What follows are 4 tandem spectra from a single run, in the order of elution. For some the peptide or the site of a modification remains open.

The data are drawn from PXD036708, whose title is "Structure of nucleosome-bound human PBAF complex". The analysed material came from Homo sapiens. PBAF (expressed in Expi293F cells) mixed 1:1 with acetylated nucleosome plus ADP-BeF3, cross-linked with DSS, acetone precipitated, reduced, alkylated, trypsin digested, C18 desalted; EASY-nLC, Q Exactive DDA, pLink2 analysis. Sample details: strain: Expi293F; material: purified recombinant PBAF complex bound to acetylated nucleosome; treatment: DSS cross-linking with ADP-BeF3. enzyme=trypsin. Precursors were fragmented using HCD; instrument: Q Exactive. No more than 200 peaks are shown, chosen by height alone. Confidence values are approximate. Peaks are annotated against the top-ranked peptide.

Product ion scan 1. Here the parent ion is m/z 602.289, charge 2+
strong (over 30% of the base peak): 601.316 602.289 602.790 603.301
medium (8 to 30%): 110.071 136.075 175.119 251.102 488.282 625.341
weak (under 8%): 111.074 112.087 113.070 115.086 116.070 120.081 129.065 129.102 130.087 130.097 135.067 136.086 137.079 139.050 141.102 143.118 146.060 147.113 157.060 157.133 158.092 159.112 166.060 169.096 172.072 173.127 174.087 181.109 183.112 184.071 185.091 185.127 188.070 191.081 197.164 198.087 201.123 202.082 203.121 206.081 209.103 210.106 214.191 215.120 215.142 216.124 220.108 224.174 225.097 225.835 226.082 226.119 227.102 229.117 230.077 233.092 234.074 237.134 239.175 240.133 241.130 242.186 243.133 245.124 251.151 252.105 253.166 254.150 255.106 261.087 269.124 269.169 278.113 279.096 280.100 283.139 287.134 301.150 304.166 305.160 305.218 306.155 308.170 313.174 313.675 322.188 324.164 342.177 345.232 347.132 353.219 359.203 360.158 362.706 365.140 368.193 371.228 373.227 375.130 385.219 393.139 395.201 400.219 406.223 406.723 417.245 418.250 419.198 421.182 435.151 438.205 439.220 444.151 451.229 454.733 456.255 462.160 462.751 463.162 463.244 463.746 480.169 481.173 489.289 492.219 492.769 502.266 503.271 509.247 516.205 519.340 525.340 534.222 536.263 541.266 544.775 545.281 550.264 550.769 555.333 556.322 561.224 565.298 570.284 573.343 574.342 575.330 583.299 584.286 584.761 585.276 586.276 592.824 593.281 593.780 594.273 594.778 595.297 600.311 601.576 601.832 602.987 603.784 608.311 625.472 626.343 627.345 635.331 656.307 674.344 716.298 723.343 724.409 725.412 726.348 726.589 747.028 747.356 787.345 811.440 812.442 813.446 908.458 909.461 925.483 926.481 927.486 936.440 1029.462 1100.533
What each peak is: 175.119 is y1+, 417.245 is y3+, 488.282 is y4+, 625.341 is y5+, 313.174 is y5++, 724.409 is y6+, 362.706 is y6++, 811.440 is y7+, 406.223 is y7++, 925.483 is y8+, 463.244 is y8++, 544.775 is y9++, 279.096 is b2+, 393.139 is b3+, 480.169 is b4+, 716.298 is b6+, 1029.462 is b9+, 158.092 is y1-NH3+, 287.134 is y2-NH3+, 400.219 is y3-NH3+, 608.311 is y5-NH3+, 908.458 is y8-NH3+, 454.733 is y8-NH3++, 536.263 is y9-NH3++, 261.087 is b2-H2O+, 375.130 is b3-H2O+, 462.160 is b4-H2O+, 561.224 is b5-H2O+, 251.102 is a2+, 593.281 is parent-H2O++, 593.780 is parent-NH3++, 602.289 is parent++, 157.133 is internal-AI-CO, 174.087 is internal-NS-CO, 181.109 is internal-HA-CO, 184.071 is internal-NS-H2O, 185.127 is internal-AI, 202.082 is internal-NS, 209.103 is internal-HA, 237.134 is internal-VH, 243.133 is internal-IE, 278.113 is internal-YN, 283.139 is internal-NSV-H2O, 301.150 is internal-NSV, 306.155 is internal-SVH-H2O, 308.170 is internal-VHA, 322.188 is internal-HAI, 324.164 is internal-SVH, 395.201 is internal-SVHA, 438.205 is internal-NSVH, 451.229 is internal-HAIE, 110.071 is imm H, 112.087 is imm R-NH3, 136.075 is imm Y, 111.074 is imm H 13C, 137.079 is imm Y 13C, 210.106 is internal-HA 13C, 252.105 is a2+ 13C, 280.100 is b2+ 13C, 313.675 is y5++ 13C, 406.723 is y7++ 13C, 418.250 is y3+ 13C, 463.162 is b4-H2O+ 13C, 463.746 is y8++ 13C, 481.173 is b4+ 13C, 489.289 is y4+ 13C, 545.281 is y9++ 13C, 602.790 is parent++ 13C, 626.343 is y5+ 13C, 627.345 is y5+ 13C2, 725.412 is y6+ 13C, 812.442 is y7+ 13C, 813.446 is y7+ 13C2, 909.461 is y8-NH3+ 13C, 926.481 is y8+ 13C, 927.486 is y8+ 13C2
Top candidate: DYNSVHAIER
Estimated probability: 99%

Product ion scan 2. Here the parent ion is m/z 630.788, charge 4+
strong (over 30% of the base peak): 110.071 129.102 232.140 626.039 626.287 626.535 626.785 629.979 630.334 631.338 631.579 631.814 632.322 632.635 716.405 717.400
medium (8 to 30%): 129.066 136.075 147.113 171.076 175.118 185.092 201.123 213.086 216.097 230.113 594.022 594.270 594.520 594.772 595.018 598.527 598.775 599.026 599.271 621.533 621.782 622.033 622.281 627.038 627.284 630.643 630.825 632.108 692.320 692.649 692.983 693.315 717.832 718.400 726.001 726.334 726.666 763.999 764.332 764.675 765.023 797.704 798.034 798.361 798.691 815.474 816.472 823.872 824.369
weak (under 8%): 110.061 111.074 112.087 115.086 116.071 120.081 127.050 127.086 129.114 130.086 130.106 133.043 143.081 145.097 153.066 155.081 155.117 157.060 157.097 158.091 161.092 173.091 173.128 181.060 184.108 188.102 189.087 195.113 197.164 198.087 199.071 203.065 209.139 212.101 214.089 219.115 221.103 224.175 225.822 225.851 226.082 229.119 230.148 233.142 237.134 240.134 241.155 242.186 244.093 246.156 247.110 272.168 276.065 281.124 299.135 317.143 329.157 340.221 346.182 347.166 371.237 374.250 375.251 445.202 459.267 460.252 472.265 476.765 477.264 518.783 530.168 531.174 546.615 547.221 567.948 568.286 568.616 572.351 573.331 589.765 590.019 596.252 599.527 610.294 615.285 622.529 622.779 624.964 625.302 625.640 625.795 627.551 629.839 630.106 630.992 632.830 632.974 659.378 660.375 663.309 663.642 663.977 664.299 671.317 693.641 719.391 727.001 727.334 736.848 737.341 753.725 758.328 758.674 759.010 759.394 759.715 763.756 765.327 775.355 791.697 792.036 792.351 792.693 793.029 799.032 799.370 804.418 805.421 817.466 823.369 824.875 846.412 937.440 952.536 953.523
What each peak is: 175.118 is y1+, 232.140 is y2+, 346.182 is y3+, 459.267 is y4+, 572.351 is y5+, 659.378 is y6+, 716.405 is y7+, 815.474 is y8+, 952.536 is y9+, 476.765 is y9++, 624.964 is y17+++, 663.309 is y18+++, 692.320 is y19+++, 726.001 is y20+++, 797.704 is y22+++, 598.527 is y22++++, 129.066 is b2+, 230.113 is b3+, 445.202 is b5+, 158.091 is y1-NH3+, 329.157 is y3-NH3+, 212.101 is b3-H2O+, 626.039 is parent-H2O++++, 626.287 is parent-NH3++++, 299.135 is internal-TNT-H2O, 317.143 is internal-TNT, 110.071 is imm H, 112.087 is imm R-NH3, 129.114 is imm R, 111.074 is imm H 13C, 233.142 is y2+ 13C, 477.264 is y9++ 13C, 598.775 is y22++++ 13C, 599.026 is y22++++ 13C2, 599.271 is y22++++ 13C3, 625.302 is y17+++ 13C, 625.640 is y17+++ 13C2, 626.535 is parent-NH3++++ 13C, 626.785 is parent-NH3++++ 13C2, 627.038 is parent-NH3++++ 13C3, 660.375 is y6+ 13C, 663.642 is y18+++ 13C, 663.977 is y18+++ 13C2, 692.649 is y19+++ 13C, 692.983 is y19+++ 13C2, 693.315 is y19+++ 13C3, 726.334 is y20+++ 13C, 726.666 is y20+++ 13C2, 727.001 is y20+++ 13C3, 798.034 is y22+++ 13C, 798.361 is y22+++ 13C2, 798.691 is y22+++ 13C3, 816.472 is y8+ 13C
Top candidate: GATNTSN(deam)GDTKENEM(ox)HVGSLLNGR at M+1
Estimated probability: 70%
Next best: GATNTSNGDTKEN(deam)EM(ox)HVGSLLNGR at M+1 10%; GATN(deam)TSNGDTKENEM(ox)HVGSLLNGR at M+1 10%

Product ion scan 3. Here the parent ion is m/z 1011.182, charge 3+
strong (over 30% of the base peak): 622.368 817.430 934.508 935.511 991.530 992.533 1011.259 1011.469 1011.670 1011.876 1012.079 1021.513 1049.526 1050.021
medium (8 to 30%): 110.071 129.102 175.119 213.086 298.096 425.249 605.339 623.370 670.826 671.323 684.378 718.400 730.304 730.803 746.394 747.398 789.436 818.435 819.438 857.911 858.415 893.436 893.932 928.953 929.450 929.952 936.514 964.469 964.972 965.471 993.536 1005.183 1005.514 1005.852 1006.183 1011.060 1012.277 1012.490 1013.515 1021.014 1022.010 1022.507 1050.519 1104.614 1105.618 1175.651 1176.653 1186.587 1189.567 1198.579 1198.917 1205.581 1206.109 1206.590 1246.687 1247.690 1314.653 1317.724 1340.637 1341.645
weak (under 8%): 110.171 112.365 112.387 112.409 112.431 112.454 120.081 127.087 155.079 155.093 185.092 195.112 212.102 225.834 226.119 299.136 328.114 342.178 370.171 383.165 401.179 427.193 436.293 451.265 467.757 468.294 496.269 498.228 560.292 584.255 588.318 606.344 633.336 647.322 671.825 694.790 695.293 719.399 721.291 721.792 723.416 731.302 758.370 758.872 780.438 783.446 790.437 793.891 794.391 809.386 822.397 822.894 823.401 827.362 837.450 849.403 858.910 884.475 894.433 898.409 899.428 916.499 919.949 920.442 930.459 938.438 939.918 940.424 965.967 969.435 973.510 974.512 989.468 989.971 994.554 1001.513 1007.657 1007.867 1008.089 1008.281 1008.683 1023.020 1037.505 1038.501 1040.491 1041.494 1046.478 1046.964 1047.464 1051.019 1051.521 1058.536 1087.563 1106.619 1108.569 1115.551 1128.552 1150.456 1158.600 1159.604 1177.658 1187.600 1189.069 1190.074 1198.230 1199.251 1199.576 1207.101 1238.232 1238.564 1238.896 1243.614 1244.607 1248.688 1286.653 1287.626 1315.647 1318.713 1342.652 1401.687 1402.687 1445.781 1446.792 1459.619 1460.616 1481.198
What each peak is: 175.119 is y1+, 468.294 is y4+, 622.368 is y6+, 723.416 is y7+, 780.438 is y8+, 837.450 is y9+, 934.508 is y10+, 467.757 is y10++, 991.530 is y11+, 496.269 is y11++, 1104.614 is y12+, 1175.651 is y13+, 1246.687 is y14+, 1317.724 is y15+, 1445.781 is y17+, 1402.687 is y34++, 560.292 is b5+, 647.322 is b6+, 746.394 is b7+, 817.430 is b8+, 1001.513 is b10+, 1058.536 is b11+, 1115.551 is b12+, 1186.587 is b13+, 1243.614 is b14+, 1314.653 is b15+, 1401.687 is b16+, 758.370 is b18++, 793.891 is b19++, 822.397 is b20++, 857.911 is b21++, 893.436 is b22++, 928.953 is b23++, 964.469 is b24++, 1021.014 is b25++, 1049.526 is b26++, 1205.581 is b30++, 451.265 is y4-NH3+, 605.339 is y6-NH3+, 916.499 is y10-H2O+, 973.510 is y11-H2O+, 849.403 is b21-NH3++, 919.949 is b23-H2O++, 920.442 is b23-NH3++, 718.400 is a7+, 789.436 is a8+, 1087.563 is a12+, 1158.600 is a13+, 1286.653 is a15+, 1005.183 is parent-H2O+++, 185.092 is internal-PS, 195.112 is internal-PP, 212.102 is internal-GPG, 299.136 is internal-PSGG, 370.171 is internal-PSGGA, 427.193 is internal-PSGGAG, 120.081 is imm F, 606.344 is y6-NH3+ 13C, 623.370 is y6+ 13C, 719.399 is a7+ 13C, 747.398 is b7+ 13C, 758.872 is b18++ 13C, 790.437 is a8+ 13C, 794.391 is b19++ 13C, 818.435 is b8+ 13C, 819.438 is b8+ 13C2, 822.894 is b20++ 13C, 823.401 is b20++ 13C2, 858.415 is b21++ 13C, 858.910 is b21++ 13C2, 893.932 is b22++ 13C, 894.433 is b22++ 13C2, 929.450 is b23++ 13C, 929.952 is b23++ 13C2, 930.459 is b23++ 13C3, 935.511 is y10+ 13C, 936.514 is y10+ 13C2, 964.972 is b24++ 13C, 965.471 is b24++ 13C2, 965.967 is b24++ 13C3, 974.512 is y11-H2O+ 13C, 992.533 is y11+ 13C, 993.536 is y11+ 13C2, 1005.514 is parent-H2O+++ 13C, 1005.852 is parent-H2O+++ 13C2, 1006.183 is parent-H2O+++ 13C3, 1021.513 is b25++ 13C, 1022.010 is b25++ 13C2, 1022.507 is b25++ 13C3, 1050.021 is b26++ 13C, 1050.519 is b26++ 13C2, 1051.019 is b26++ 13C3, 1105.618 is y12+ 13C, 1106.619 is y12+ 13C2, 1159.604 is a13+ 13C, 1176.653 is y13+ 13C, 1177.658 is y13+ 13C2, 1187.600 is b13+ 13C, 1244.607 is b14+ 13C, 1247.690 is y14+ 13C, 1248.688 is y14+ 13C2, 1315.647 is b15+ 13C, 1446.792 is y17+ 13C
Top candidate: RAGFQSVAPSGGAGASGGAGAAAALGPGGTPGPPVR
Estimated probability: 99%

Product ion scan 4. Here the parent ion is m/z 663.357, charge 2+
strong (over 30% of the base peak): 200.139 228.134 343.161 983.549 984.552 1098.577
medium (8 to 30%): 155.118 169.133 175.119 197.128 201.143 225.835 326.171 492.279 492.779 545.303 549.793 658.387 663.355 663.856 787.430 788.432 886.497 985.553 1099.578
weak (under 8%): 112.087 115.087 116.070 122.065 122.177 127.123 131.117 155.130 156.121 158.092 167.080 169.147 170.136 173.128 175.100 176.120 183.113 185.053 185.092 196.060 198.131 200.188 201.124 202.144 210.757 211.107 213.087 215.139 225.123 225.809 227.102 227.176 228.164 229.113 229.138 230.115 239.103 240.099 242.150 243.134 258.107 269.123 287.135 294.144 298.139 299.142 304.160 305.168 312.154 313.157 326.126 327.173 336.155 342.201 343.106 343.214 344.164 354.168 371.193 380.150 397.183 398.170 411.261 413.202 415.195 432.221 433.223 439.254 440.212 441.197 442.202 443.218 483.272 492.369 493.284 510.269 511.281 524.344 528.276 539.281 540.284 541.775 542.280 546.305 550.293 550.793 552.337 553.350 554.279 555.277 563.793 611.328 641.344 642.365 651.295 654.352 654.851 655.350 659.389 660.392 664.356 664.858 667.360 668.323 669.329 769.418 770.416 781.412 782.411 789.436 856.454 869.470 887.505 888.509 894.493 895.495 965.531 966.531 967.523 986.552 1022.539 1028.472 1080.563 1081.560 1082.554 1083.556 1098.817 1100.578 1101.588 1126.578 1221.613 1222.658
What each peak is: 175.119 is y1+, 304.160 is y2+, 432.221 is y3+, 545.303 is y4+, 658.387 is y5+, 787.430 is y6+, 886.497 is y7+, 983.549 is y8+, 492.279 is y8++, 1098.577 is y9+, 549.793 is y9++, 228.134 is b2+, 343.161 is b3+, 440.212 is b4+, 539.281 is b5+, 668.323 is b6+, 781.412 is b7+, 894.493 is b8+, 158.092 is y1-NH3+, 287.135 is y2-NH3+, 415.195 is y3-NH3+, 528.276 is y4-NH3+, 769.418 is y6-H2O+, 869.470 is y7-NH3+, 965.531 is y8-H2O+, 966.531 is y8-NH3+, 483.272 is y8-H2O++, 1080.563 is y9-H2O+, 1081.560 is y9-NH3+, 200.139 is a2+, 654.352 is parent-H2O++, 663.355 is parent++, 169.133 is internal-PV-CO, 185.092 is internal-DP-CO, 197.128 is internal-PV, 213.087 is internal-DP, 215.139 is internal-EI-CO, 225.123 is internal-EI-H2O, 227.176 is internal-IL, 230.115 is internal-QE-CO, 240.099 is internal-QE-H2O, 242.150 is internal-LQ, 243.134 is internal-EI, 258.107 is internal-QE, 312.154 is internal-DPV, 326.171 is internal-LDP, 342.201 is internal-VEI, 371.193 is internal-LQE, 439.254 is internal-PVEI, 441.197 is internal-DPVE, 552.337 is internal-PVEIL, 112.087 is imm R-NH3, 170.136 is internal-PV-CO 13C, 176.120 is y1+ 13C, 198.131 is internal-PV 13C, 201.143 is a2+ 13C, 202.144 is a2+ 13C2, 229.138 is b2+ 13C, 313.157 is internal-DPV 13C, 327.173 is internal-LDP 13C, 344.164 is b3+ 13C, 433.223 is y3+ 13C, 442.202 is internal-DPVE 13C, 492.779 is y8++ 13C, 493.284 is y8++ 13C2, 540.284 is b5+ 13C, 546.305 is y4+ 13C, 550.293 is y9++ 13C, 550.793 is y9++ 13C2, 654.851 is parent-H2O++ 13C, 655.350 is parent-H2O++ 13C2, 659.389 is y5+ 13C, 660.392 is y5+ 13C2, 663.856 is parent++ 13C, 664.356 is parent++ 13C2, 664.858 is parent++ 13C3, 669.329 is b6+ 13C, 770.416 is y6-H2O+ 13C, 782.411 is b7+ 13C, 788.432 is y6+ 13C, 789.436 is y6+ 13C2, 887.505 is y7+ 13C, 888.509 is y7+ 13C2, 895.495 is b8+ 13C, 984.552 is y8+ 13C, 985.553 is y8+ 13C2, 986.552 is y8+ 13C3, 1082.554 is y9-NH3+ 13C, 1083.556 is y9-NH3+ 13C2, 1099.578 is y9+ 13C, 1100.578 is y9+ 13C2, 1101.588 is y9+ 13C3
Top candidate: (cam)-GLDPVEILQER
Estimated probability: 70%